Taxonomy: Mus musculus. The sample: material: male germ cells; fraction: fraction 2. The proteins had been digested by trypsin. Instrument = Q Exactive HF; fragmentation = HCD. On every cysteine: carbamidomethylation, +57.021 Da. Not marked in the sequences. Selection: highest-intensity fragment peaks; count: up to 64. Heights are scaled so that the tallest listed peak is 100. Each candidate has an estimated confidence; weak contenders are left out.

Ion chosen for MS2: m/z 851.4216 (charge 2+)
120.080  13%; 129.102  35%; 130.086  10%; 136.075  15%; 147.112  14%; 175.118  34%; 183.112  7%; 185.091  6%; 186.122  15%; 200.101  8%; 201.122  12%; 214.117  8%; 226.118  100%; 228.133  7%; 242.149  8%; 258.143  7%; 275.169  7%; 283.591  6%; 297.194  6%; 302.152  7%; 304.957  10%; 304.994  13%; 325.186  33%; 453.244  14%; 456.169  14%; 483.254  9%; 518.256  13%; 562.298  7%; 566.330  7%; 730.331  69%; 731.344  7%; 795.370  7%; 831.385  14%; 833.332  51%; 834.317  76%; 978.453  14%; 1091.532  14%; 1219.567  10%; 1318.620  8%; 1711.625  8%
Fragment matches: y1 147.11, y2 275.17, y5 518.26, y7 730.33, y8 831.39, y9 978.45, y10 1091.53, b5 483.25, y1-H2O 129.10, y1-NH3 130.09, y2-NH3 258.14, a3 228.13, int PQV 325.19, int PQVQ 453.24, int PN[Deamidated]GAD 456.17, int PQVQL 566.33, imm(F) 120.08
Possible peptides:
1. ASPQVQLFTPN[Deamidated]GADQK [98%]
Modifications: deamidation on N11
Formula: C74H116N20O26
Theoretical neutral mass: 1700.8370 Da
Mass error: -4.9 ppm
Share of listed intensity explained: 41%
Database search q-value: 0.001
Protein: Protein KRI1 homolog (Kri1, F6WIU1)
Position in protein: 612-627
Species: Mus musculus
Order taken from the database: A1-V5, P10-N11, G12-D14